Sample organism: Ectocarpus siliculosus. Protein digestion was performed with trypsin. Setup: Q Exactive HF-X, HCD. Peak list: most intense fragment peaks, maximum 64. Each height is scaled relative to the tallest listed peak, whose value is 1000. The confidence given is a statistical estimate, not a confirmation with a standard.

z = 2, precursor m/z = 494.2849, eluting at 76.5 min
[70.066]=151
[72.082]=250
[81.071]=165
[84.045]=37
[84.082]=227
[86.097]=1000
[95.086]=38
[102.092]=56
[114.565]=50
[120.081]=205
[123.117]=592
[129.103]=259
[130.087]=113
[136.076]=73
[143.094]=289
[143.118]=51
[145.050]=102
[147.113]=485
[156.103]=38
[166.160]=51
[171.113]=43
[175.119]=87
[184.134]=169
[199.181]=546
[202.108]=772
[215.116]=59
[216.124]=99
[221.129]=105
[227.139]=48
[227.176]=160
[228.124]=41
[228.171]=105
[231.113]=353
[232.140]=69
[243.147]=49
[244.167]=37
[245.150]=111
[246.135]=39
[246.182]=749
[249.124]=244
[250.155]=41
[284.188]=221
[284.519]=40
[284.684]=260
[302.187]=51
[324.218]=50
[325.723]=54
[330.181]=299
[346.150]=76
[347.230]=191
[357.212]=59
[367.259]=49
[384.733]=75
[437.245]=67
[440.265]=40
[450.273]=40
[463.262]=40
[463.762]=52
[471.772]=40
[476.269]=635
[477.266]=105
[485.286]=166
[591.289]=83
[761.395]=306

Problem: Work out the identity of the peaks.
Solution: 70.066 (imm(P)), 86.097 (imm(L/I)), 120.081 (imm(F)), 175.119 (y1), 199.181 (a2), 215.116 (y2-NH3), 227.176 (b2), 232.140 (y2), 591.289 (y5), 761.395 (y7)

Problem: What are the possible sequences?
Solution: LLGLDPFGR, confident

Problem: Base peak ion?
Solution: Peak at m/z 86.097, assigned imm(L/I): the immonium ion of leucine or isoleucine.